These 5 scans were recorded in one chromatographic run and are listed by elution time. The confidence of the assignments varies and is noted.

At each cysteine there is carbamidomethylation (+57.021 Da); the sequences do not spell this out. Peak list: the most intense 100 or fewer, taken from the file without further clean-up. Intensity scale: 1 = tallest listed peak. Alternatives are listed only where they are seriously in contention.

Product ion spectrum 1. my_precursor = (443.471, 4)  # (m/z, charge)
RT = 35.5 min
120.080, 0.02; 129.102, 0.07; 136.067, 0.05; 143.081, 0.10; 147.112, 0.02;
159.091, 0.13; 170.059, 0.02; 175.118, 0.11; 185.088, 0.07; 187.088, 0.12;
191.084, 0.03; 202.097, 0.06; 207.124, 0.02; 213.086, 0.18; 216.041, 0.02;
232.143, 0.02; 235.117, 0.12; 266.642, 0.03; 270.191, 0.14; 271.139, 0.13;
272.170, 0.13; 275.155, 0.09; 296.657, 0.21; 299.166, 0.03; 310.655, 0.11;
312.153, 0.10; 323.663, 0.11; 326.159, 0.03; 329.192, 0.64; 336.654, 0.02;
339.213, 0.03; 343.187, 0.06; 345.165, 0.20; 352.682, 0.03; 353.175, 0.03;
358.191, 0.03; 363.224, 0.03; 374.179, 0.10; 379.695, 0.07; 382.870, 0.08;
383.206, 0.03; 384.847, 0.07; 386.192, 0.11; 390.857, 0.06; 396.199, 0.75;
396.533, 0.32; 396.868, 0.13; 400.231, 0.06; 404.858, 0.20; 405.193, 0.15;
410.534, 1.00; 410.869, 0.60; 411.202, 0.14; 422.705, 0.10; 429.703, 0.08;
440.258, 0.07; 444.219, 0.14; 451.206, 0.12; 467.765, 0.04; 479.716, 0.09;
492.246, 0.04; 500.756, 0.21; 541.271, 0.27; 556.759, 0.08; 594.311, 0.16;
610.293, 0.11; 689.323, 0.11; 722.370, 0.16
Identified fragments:
mz,ion
175.118,y_1
272.170,y_2
400.231,y_3
594.311,y_5
722.370,y_6
467.765,y_8^2+
382.870,y_10^3+
270.191,b_2
353.175,y_6-NH3^2+
339.213,b_3-H2O
440.258,b_4-H2O
383.206,y_10^3+ 13C
Shortlist:
* RLSTS(ph)PDVIQGHQPR (60%)
* RLS(ph)TSPDVIQGHQPR (20%)
* RLST(ph)SPDVIQGHQPR (5%)
These differ only in where the modification sits.

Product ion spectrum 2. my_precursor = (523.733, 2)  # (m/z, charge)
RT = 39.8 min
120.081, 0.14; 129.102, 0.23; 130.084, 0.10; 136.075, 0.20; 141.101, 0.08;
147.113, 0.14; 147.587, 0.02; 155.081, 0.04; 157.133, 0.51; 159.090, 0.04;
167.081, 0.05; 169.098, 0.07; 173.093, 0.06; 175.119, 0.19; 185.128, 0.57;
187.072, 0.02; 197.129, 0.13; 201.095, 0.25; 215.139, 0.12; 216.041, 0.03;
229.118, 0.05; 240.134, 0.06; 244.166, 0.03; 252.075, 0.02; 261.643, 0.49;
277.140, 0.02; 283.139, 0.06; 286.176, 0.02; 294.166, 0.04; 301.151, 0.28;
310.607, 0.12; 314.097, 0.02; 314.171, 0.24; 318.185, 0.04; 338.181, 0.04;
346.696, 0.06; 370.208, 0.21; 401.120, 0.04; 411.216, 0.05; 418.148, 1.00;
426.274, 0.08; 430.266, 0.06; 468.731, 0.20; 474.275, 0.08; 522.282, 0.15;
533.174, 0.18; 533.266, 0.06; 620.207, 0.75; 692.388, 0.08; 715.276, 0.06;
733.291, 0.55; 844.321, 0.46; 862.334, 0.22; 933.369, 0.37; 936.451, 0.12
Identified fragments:
mz,ion
175.119,y_1
418.148,y_2
533.174,y_3
620.207,y_4
310.607,y_4^2+
733.291,y_5
862.334,y_6
933.369,y_7
185.128,b_2
314.171,b_3
401.120,y_2-NH3
715.276,y_5-H2O
844.321,y_6-H2O
157.133,a_2
286.176,a_3
136.075,immonium Y
216.041,immonium Y(ph)
Shortlist:
* LAELSDY(ph)R (99%)

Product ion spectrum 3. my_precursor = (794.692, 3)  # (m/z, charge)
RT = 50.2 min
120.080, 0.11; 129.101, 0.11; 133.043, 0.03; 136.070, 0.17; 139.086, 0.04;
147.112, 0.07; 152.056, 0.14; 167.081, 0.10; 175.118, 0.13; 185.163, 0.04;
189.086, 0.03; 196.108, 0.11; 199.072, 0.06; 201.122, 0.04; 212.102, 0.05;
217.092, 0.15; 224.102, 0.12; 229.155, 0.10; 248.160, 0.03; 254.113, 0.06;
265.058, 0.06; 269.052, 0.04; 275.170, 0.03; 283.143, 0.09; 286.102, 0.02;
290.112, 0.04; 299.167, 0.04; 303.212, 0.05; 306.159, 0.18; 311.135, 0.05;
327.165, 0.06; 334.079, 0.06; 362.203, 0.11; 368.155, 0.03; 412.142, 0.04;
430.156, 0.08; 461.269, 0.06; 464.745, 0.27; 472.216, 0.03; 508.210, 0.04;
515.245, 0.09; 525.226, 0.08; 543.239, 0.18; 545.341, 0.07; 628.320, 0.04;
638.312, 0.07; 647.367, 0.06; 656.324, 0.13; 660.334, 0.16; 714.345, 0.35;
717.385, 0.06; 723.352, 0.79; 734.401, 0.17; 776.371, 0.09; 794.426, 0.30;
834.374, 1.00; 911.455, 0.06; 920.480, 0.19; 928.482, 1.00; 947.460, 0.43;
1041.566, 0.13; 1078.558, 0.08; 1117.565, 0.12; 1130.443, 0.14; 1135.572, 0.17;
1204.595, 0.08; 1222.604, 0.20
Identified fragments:
mz,ion
175.118,y_1
303.212,y_2
545.341,y_4
717.385,y_6
928.482,y_8
464.745,y_8^2+
1041.566,y_9
265.058,b_2
911.455,y_8-NH3
167.081,b_2-H3PO4
254.113,b_3-H3PO4
334.079,b_3-H2O
1130.443,b_12-H3PO4
Shortlist:
* S(ph)PSMAQDSGASELLPNGDLEKR (90%)

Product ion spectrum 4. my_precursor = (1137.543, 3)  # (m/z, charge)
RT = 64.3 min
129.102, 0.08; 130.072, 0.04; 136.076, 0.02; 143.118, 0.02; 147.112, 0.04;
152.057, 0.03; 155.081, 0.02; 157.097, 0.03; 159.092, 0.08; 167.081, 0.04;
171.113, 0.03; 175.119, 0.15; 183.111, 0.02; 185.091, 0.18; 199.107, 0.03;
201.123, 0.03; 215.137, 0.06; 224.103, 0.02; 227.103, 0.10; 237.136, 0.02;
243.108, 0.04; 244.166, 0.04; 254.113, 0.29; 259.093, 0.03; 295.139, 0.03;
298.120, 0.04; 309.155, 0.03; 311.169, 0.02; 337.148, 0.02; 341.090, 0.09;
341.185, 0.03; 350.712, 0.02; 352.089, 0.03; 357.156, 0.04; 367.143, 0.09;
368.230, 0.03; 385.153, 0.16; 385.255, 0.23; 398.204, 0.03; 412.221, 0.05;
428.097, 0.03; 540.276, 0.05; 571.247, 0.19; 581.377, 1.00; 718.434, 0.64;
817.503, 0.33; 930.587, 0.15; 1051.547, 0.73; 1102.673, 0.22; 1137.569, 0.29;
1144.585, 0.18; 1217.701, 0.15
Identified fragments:
mz,ion
175.119,y_1
385.255,y_3
581.377,y_5
718.434,y_6
817.503,y_7
930.587,y_8
1102.673,y_10
1217.701,y_11
1051.547,y_19^2+
1144.585,y_20^2+
185.091,b_2
352.089,b_3
368.230,y_3-NH3
167.081,b_2-H2O
254.113,b_3-H3PO4
385.153,b_4-H3PO4
157.097,a_2
183.111,SL-H2O internal
199.107,PE-CO internal
201.123,SL internal
227.103,PE internal
237.136,VH internal
243.108,NQ internal
412.221,PSLN internal
540.276,PSLNQ internal
159.092,immonium W
Shortlist:
* SPS(ph)MPSLNQTWPELNQSSEDTAIVHPVPIR (40%)
* S(ph)PSMPSLNQTWPELNQSSEDTAIVHPVPIR (40%)
These differ only in where the modification sits.

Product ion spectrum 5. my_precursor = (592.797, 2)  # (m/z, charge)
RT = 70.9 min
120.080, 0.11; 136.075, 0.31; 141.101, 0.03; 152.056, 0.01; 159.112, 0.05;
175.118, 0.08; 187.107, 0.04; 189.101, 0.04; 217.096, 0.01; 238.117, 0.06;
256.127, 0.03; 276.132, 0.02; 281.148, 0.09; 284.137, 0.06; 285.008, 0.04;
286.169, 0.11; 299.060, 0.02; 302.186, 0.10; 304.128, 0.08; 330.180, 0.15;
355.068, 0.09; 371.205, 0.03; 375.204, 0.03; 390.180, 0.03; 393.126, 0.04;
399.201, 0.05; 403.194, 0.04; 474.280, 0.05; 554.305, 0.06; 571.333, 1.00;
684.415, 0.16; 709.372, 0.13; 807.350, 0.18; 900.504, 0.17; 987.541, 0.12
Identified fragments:
mz,ion
175.118,y_1
474.280,y_3
571.333,y_4
286.169,y_4^2+
684.415,y_5
187.107,b_2
554.305,y_4-NH3
900.504,y_7-H3PO4
987.541,y_8-H3PO4
256.127,b_3-H3PO4
403.194,b_4-H3PO4
159.112,a_2
284.137,PW internal
120.080,immonium F
Shortlist:
* VSS(ph)FLPWIR (99%)

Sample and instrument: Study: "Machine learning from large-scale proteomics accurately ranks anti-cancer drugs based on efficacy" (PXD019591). Organism: Homo sapiens. The proteins underwent trypsin digestion. Analysis was carried out on Q Exactive Plus.